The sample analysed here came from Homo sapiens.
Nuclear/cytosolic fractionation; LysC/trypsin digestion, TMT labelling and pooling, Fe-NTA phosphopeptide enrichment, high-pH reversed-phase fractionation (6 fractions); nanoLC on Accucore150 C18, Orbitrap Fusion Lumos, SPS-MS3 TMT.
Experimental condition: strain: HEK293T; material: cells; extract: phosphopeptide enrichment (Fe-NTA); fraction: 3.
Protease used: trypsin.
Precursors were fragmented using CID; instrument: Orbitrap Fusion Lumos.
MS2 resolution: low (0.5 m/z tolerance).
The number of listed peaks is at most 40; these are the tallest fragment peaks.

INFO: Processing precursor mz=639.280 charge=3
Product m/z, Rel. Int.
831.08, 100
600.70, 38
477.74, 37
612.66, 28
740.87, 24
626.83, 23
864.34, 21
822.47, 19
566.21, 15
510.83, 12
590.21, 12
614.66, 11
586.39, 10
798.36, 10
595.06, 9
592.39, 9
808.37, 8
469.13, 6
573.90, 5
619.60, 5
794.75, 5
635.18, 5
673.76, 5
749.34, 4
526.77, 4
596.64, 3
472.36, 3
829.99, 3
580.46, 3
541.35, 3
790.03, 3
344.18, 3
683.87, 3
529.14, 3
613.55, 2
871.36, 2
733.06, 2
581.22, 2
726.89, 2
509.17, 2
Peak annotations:
y4 509.17
y5 566.21
y8^2+ 526.77
b1 344.18
b2 472.36
b3 529.14
b4 586.39
b5 749.34
b6 864.34
b7^2+ 510.83
b8^2+ 592.39
b12^2+ 790.03
b13^2+ 871.36
y6-H3PO4 635.18
y7-H3PO4 798.36
y8-H3PO4^2+ 477.74
y12-H3PO4^2+ 673.76
b9-H3PO4^2+ 626.83
b11-H3PO4^2+ 683.87
b12-H3PO4^2+ 740.87
b13-H3PO4^2+ 822.47
Leading candidate: [+229.1629]-NQGGYDRYS[+79.9663]GGNYR
ID confidence: 0.99
Bond coverage: 12 of 13 | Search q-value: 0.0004 | Protein: RNA-binding protein 3 (RBM3, P98179) | Species: Homo sapiens | Precursor neutral mass: 1914.818 Da | Stretches of unproven order: G11-N12